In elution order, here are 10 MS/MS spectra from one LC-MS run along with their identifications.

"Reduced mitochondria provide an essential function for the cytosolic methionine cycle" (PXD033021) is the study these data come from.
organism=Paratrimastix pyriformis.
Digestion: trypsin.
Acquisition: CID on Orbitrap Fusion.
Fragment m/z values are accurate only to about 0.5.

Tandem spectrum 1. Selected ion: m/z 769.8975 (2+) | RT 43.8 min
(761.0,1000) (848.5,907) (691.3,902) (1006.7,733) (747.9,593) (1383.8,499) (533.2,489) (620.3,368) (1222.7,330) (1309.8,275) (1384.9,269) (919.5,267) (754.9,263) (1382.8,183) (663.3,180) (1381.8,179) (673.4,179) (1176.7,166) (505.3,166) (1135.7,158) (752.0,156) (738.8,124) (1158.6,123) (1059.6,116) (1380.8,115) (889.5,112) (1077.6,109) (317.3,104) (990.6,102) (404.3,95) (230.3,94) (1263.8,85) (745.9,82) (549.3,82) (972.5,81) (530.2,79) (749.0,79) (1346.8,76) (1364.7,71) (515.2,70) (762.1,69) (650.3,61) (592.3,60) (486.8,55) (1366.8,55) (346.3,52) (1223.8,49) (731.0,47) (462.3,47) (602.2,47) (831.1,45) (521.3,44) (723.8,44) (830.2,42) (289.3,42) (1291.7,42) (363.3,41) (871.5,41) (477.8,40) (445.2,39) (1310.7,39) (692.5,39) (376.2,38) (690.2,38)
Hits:
1. [TMT6plex]-SSESAPTTSVSTR 0.99
PTMs: a TMT 6/10/11-plex tag on the N-terminus
Species: Paratrimastix pyriformis
Ion assignments:
363.3: y3
462.3: y4
549.3: y5
650.3: y6
848.5: y8
919.5: y9
1006.7: y10
1135.7: y11
1222.7: y12
317.3: b1
404.3: b2
533.2: b3
620.3: b4
691.3: b5
889.5: b7
990.6: b8
1077.6: b9
1176.7: b10
1263.8: b11
1364.7: b12
346.3: y3-NH3
445.2: y4-NH3
515.2: b3-H2O
602.2: b4-H2O
673.4: b5-H2O
871.5: b7-H2O
972.5: b8-H2O
1059.6: b9-H2O
1158.6: b10-H2O
1346.8: b12-H2O
289.3: a1
505.3: a3
592.3: a4
663.3: a5
761.0: p-H2O++
692.5: b5 M+1
1223.8: y12 M+1

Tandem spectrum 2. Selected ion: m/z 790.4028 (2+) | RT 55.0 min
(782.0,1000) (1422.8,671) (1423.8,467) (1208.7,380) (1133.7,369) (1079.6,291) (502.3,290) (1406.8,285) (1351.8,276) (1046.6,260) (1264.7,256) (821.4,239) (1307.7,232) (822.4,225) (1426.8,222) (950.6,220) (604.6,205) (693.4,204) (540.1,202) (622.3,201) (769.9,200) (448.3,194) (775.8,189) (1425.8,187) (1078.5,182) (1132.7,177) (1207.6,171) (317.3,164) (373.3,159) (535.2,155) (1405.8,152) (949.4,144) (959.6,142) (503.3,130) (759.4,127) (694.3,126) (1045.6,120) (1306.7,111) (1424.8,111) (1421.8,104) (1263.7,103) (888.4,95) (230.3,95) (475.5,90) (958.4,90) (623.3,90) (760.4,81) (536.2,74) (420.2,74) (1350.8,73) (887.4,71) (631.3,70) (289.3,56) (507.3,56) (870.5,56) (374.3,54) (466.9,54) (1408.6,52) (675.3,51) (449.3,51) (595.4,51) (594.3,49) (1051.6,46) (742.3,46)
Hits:
1. [TMT6plex]-SMSSAQQEEVVR 0.99
PTMs: a TMT 6/10/11-plex tag on the N-terminus
Species: Paratrimastix pyriformis
Ion assignments:
373.3: y3
502.3: y4
631.3: y5
759.4: y6
887.4: y7
958.4: y8
1045.6: y9
1132.7: y10
1263.7: y11
317.3: b1
448.3: b2
535.2: b3
622.3: b4
693.4: b5
821.4: b6
949.4: b7
1078.5: b8
1207.6: b9
1306.7: b10
1405.8: b11
742.3: y6-NH3
870.5: y7-NH3
675.3: b5-H2O
289.3: a1
420.2: a2
507.3: a3
594.3: a4
374.3: y3 M+1
449.3: b2 M+1
503.3: y4 M+1
536.2: b3 M+1
623.3: b4 M+1
760.4: y6 M+1

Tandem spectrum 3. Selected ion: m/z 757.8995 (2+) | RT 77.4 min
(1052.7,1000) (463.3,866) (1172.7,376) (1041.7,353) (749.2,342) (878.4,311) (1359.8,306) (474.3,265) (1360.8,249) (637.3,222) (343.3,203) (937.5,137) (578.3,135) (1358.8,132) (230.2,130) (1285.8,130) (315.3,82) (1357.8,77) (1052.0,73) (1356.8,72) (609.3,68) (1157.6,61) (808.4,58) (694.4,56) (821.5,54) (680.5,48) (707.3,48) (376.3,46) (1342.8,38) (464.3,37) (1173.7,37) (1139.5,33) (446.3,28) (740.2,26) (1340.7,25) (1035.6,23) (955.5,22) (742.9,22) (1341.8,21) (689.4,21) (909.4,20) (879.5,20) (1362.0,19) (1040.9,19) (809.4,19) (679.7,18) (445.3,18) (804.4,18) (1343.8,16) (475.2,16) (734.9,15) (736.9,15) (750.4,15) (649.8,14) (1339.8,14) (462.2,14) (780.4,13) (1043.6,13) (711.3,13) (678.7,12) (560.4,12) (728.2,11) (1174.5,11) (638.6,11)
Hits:
1. [TMT6plex]-LMYGNEDSK[TMT6plex] 0.99
PTMs: a TMT 6/10/11-plex tag on the N-terminus and a TMT 6/10/11-plex tag on K9
Species: Paratrimastix pyriformis
Ion assignments:
376.3: y1
463.3: y2
578.3: y3
707.3: y4
821.5: y5
878.4: y6
1041.7: y7
1172.7: y8
343.3: b1
474.3: b2
637.3: b3
694.4: b4
808.4: b5
937.5: b6
1139.5: b8
689.4: y4-H2O
1035.6: b7-NH3
315.3: a1
609.3: a3
749.2: p-H2O++
464.3: y2 M+1
475.2: b2 M+1
809.4: b5 M+1
879.5: y6 M+1
1173.7: y8 M+1

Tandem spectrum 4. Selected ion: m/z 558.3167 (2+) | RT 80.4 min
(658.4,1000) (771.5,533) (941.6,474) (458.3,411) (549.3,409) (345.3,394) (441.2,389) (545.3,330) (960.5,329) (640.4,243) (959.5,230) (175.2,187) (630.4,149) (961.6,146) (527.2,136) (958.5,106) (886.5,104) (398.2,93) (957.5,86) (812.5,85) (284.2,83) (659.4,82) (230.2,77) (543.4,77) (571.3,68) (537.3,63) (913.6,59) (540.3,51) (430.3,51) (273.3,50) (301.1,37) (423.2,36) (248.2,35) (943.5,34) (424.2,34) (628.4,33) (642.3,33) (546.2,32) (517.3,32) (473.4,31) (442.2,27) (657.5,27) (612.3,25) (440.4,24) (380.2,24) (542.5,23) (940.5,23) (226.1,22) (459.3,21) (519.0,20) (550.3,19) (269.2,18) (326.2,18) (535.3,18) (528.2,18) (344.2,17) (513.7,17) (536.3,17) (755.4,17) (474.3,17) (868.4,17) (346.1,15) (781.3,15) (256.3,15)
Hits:
1. [TMT6plex]-DLSLPGER 0.99
PTMs: a TMT 6/10/11-plex tag on the N-terminus
Species: Paratrimastix pyriformis
Ion assignments:
175.2: y1
571.3: y5
658.4: y6
771.5: y7
345.3: b1
545.3: b3
812.5: b6
941.6: b7
527.2: b3-H2O
430.3: a2
517.3: a3
630.4: a4
913.6: a7
458.3: y4 or b2
640.4: b4-H2O or y6-H2O
549.3: p-H2O++
528.2: b3-H2O M+1
546.2: b3 M+1
659.4: y6 M+1

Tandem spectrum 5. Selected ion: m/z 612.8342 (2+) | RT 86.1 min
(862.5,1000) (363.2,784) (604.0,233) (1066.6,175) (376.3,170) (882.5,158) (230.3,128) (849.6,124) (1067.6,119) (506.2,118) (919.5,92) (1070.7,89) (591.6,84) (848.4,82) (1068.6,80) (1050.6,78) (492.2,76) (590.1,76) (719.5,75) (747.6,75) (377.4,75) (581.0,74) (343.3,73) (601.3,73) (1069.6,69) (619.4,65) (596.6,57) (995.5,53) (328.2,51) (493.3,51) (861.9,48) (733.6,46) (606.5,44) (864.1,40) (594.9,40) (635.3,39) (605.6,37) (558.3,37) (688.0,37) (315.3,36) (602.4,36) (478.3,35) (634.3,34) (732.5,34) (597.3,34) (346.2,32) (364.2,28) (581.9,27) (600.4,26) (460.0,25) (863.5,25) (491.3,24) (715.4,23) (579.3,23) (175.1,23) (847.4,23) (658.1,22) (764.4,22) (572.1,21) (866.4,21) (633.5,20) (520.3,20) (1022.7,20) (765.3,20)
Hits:
1. [TMT6plex]-LYLQDGMR 0.99
PTMs: a TMT 6/10/11-plex tag on the N-terminus
Species: Paratrimastix pyriformis
Ion assignments:
175.1: y1
363.2: y3
882.5: y7
343.3: b1
506.2: b2
619.4: b3
747.6: b4
862.5: b5
919.5: b6
1050.6: b7
346.2: y3-NH3
315.3: a1
604.0: p-H2O++
364.2: y3 M+1
863.5: b5 M+1

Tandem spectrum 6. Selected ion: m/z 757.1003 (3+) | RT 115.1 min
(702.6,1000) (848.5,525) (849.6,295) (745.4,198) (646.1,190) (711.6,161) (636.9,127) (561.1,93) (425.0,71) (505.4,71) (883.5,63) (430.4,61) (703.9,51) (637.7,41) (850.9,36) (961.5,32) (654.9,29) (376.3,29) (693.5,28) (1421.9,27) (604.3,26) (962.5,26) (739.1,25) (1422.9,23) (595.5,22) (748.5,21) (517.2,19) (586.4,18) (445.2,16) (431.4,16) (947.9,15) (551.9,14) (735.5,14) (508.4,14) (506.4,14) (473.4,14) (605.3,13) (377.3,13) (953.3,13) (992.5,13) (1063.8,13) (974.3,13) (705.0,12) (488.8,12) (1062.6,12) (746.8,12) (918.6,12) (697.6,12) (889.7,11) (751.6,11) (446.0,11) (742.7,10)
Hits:
1. [TMT6plex]-TVPPPPASGSSTLPFVEK[TMT6plex] 0.99
PTMs: a TMT 6/10/11-plex tag on the N-terminus and a TMT 6/10/11-plex tag on K18
Species: Paratrimastix pyriformis
Ion assignments:
376.3: y1
505.4: y2
848.5: y5
425.0: y5++
961.5: y6
430.4: b2
561.1: b10++
654.9: b12++
1421.9: b13
711.6: b13++
595.5: b11-H2O++
646.1: b12-H2O++
702.6: b13-H2O++
693.5: a5
431.4: b2 M+1
506.4: y2 M+1
849.6: y5 M+1
1422.9: b13 M+1

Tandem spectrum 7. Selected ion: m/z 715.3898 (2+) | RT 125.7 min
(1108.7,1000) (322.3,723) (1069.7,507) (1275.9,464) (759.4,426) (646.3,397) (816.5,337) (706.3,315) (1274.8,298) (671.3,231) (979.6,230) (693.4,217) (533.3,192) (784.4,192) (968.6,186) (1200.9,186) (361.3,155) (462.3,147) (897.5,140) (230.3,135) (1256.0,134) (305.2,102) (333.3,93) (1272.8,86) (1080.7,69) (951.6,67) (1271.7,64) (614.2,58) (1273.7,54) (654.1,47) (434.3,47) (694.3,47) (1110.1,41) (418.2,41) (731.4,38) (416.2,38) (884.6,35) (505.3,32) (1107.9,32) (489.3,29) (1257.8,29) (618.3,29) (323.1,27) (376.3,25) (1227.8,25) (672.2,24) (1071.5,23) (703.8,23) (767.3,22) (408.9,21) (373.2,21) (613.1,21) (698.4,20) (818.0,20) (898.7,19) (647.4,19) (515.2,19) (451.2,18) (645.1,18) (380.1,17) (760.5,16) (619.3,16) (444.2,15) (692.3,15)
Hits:
1. [TMT6plex]-MTALLGYEFR 0.99
PTMs: a TMT 6/10/11-plex tag on the N-terminus
Species: Paratrimastix pyriformis
Ion assignments:
322.3: y2
451.2: y3
614.2: y4
671.3: y5
784.4: y6
897.5: y7
968.6: y8
1069.7: y9
361.3: b1
462.3: b2
533.3: b3
646.3: b4
759.4: b5
816.5: b6
979.6: b7
1108.7: b8
305.2: y2-NH3
767.3: y6-NH3
333.3: a1
505.3: a3
618.3: a4
1080.7: a8
706.3: p-H2O++
647.4: b4 M+1
672.2: y5 M+1
760.5: b5 M+1

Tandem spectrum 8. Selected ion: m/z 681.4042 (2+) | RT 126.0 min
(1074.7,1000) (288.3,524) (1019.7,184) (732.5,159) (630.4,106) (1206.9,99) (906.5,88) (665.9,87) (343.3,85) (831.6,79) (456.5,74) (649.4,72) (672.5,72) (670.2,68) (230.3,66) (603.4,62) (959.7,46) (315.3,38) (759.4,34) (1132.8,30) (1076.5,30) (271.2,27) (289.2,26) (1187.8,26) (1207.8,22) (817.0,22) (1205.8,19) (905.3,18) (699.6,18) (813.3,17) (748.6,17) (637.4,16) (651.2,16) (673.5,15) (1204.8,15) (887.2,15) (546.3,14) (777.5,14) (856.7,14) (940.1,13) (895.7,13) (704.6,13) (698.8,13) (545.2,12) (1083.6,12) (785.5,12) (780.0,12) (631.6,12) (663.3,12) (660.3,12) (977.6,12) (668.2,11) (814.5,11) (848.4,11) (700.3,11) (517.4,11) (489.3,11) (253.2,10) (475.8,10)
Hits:
1. [TMT6plex]-ILFEVQDLR 0.99
PTMs: a TMT 6/10/11-plex tag on the N-terminus
Species: Paratrimastix pyriformis
Ion assignments:
288.3: y2
630.4: y5
759.4: y6
906.5: y7
1019.7: y8
343.3: b1
456.5: b2
603.4: b3
732.5: b4
831.6: b5
959.7: b6
1074.7: b7
1187.8: b8
271.2: y2-NH3
315.3: a1
672.5: p-H2O++
631.6: y5 M+1

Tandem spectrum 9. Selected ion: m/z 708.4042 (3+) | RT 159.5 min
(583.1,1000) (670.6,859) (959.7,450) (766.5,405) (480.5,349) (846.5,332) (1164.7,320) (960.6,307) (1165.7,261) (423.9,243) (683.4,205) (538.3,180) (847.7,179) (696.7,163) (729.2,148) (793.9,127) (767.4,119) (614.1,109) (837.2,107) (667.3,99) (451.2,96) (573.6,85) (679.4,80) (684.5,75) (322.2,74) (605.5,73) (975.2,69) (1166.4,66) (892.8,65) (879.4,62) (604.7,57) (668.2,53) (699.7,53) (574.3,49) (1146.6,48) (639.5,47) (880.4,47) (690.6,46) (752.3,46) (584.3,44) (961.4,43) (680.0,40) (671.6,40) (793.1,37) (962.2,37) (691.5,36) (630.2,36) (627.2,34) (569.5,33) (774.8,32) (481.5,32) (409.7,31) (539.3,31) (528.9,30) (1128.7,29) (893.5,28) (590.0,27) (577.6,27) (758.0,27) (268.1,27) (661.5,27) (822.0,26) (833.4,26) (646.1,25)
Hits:
1. [TMT6plex]-LIINYLPSTIVESEFR 0.99
PTMs: a TMT 6/10/11-plex tag on the N-terminus
Species: Paratrimastix pyriformis
Ion assignments:
322.2: y2
451.2: y3
538.3: y4
667.3: y5
766.5: y6
879.4: y7
1164.7: y10
583.1: y10++
639.5: y11++
569.5: b3
683.4: b4
846.5: b5
423.9: b5++
959.7: b6
480.5: b6++
679.4: b10++
729.2: b11++
793.9: b12++
837.2: b13++
975.2: b15++
614.1: b9-H2O++
670.6: b10-H2O++
539.3: y4 M+1
668.2: y5 M+1
684.5: b4 M+1
767.4: y6 M+1
847.7: b5 M+1
960.6: b6 M+1
1165.7: y10 M+1

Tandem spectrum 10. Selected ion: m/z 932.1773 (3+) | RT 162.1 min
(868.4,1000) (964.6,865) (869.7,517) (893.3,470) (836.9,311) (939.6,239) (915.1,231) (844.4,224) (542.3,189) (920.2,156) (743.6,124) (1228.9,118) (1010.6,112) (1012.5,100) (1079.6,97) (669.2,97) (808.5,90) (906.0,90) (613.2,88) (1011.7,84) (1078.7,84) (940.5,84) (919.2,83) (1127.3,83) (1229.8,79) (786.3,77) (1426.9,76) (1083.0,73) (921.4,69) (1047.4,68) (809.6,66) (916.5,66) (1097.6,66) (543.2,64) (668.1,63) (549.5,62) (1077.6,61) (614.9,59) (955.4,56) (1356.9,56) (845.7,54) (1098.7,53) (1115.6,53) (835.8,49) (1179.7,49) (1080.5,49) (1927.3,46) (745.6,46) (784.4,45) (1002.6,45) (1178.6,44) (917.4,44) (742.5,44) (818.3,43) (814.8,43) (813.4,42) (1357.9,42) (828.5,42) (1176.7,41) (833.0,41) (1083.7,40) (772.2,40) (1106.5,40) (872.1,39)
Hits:
1. [TMT6plex]-EVSSLVASLLQEEGLAAPSAAPAGAAR 0.90
PTMs: a TMT 6/10/11-plex tag on the N-terminus
Species: Paratrimastix pyriformis
Ion assignments:
542.3: y6
613.2: y7
868.4: y10
939.6: y11
1010.6: y12
745.6: b5
844.4: b6
1002.6: b8
1115.6: b9
1228.9: b10
1356.9: b11
743.6: b12++
836.9: b14++
893.3: b15++
1012.5: b18++
1127.3: b21++
921.4: y11-H2O
1097.6: b9-H2O
543.2: y6 M+1
1011.7: y12 M+1
1098.7: b9-H2O M+1
1229.8: b10 M+1
1357.9: b11 M+1